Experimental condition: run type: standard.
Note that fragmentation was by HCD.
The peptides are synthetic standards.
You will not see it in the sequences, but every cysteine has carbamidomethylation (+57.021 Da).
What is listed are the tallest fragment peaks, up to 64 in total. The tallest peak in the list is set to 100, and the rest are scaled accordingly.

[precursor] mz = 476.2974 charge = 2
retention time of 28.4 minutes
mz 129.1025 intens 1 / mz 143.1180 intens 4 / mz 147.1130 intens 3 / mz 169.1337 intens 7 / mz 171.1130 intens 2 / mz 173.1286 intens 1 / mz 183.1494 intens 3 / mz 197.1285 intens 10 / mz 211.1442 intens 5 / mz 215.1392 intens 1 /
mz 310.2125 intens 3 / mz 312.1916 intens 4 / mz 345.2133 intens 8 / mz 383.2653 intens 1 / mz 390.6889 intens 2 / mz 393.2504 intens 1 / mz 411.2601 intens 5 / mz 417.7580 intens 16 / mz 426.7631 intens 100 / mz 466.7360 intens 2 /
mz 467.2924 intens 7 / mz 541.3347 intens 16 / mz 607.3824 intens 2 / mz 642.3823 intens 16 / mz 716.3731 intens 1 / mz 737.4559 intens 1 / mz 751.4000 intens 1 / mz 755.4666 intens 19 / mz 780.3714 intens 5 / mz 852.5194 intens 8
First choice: VPLTPVPTK
Certainty: near certain, 99%
Mass error: +0.2 ppm
Explained peaks: y1 = 147.1130, y3 = 345.2133, y5 = 541.3347, y6 = 642.3823, y7 = 755.4666, y8 = 852.5194, y8++ = 426.7631, b2 = 197.1285, b3 = 310.2125, b4 = 411.2601, b6 = 607.3824, y1-H2O = 129.1025, y7-H2O = 737.4559, y8-H2O++ = 417.7580, b4-H2O = 393.2504, a2 = 169.1337, a4 = 383.2653, prec-H2O++ = 467.2924, internal PL-CO = 183.1494, internal PL = 211.1442, internal LT = 215.1392, internal PLT = 312.1916